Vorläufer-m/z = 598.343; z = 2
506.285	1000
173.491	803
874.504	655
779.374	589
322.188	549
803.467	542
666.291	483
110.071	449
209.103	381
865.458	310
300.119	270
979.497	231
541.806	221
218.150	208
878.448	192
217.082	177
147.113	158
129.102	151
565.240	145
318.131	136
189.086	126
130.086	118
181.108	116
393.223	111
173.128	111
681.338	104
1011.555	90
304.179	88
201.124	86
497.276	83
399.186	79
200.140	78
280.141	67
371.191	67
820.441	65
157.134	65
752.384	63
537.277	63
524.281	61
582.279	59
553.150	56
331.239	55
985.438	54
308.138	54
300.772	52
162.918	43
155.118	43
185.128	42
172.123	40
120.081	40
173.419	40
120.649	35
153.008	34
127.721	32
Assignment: IAHAGSLTNLAK [almost certain, 99%]
Modified residues: none
Chemical formula: C52H90N16O16
Share of listed intensity explained: 57%
Bonds covered: 8 of 11
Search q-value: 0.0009
Organism: Homo sapiens
Assignments: 110.07 is imm H | 129.10 is y1-H2O | 130.09 is y1-NH3 | 147.11 is y1 | 157.13 is a2 | 181.11 is int. AH-CO | 185.13 is b2 | 200.14 is y2-H2O | 201.12 is y2-NH3 | 209.10 is int. AH | 218.15 is y2 | 280.14 is int. AHA | 304.18 is b3-H2O | 322.19 is b3 | 331.24 is y3 | 393.22 is b4 | 497.28 is y10-H2O++ | 506.29 is y10++ | 537.28 is b6 | 541.81 is y11++ | 803.47 is y8 | 865.46 is b9 | 874.50 is y9 | 1011.56 is y10

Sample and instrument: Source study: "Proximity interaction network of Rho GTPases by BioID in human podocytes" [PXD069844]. The sample analysed here came from Homo sapiens. Proteins were cut into peptides with trypsin. Mass spectrometer: Orbitrap Fusion.